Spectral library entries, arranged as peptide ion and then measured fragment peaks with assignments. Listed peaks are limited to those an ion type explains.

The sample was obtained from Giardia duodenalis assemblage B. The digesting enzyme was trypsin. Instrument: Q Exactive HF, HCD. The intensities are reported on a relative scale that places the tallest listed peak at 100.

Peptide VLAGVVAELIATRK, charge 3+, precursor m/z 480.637
102.055 5 immonium E
129.103 25 y1-H2O
130.086 6 y1-NH3
147.113 15 y1
157.134 6 internal LA-CO
171.113 7 internal VA
185.128 6 internal LA
185.165 100 a2
213.160 41 b2
228.135 35 internal AGV
242.150 6 internal LAG
243.133 4 internal EL
256.166 7 internal GVV
300.157 7 internal VAE
313.225 7 a4
327.204 13 internal AGVV
341.220 7 b4
404.263 7 y3
451.279 9 y8++
475.300 31 y4
500.812 17 y9++
578.855 15 y11++
588.384 30 y5
614.374 26 y12++
670.922 6 y13++
701.467 26 y6
830.509 29 y7
901.547 53 y8
1000.615 20 y9
Confidence in the match: 99%

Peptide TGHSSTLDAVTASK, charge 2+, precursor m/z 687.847
110.072 100 immonium H
129.102 70 y1-H2O
130.087 18 y1-NH3
147.113 48 y1
159.077 17 b2
216.132 16 y2-H2O
217.119 18 y2-NH3
234.144 33 y2
278.124 13 b3-H2O
296.135 51 b3
305.182 18 y3
383.167 17 b4
406.230 31 y4
576.335 12 y6
599.809 14 y12-H2O++
608.814 23 y12++
678.834 20 precursor-H2O++
691.358 12 y7
870.388 12 b9
905.491 10 y9
992.526 25 y10
1079.560 48 y11
Confidence in the match: 99%

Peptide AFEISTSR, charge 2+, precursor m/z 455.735
74.061 11 immonium T
84.045 7 immonium E-H2O
86.097 100 immonium L/I
102.055 11 immonium E
120.081 83 immonium F
173.129 5 internal IS-CO
175.119 21 y1
191.117 91 a2
201.123 6 internal IS
219.112 42 b2
249.125 4 internal FE-CO
262.150 5 y2
277.118 8 internal FE
348.156 8 b3
363.198 6 y3
450.230 43 y4
563.315 37 y5
674.342 8 y6-H2O
692.355 51 y6
Confidence in the match: 99%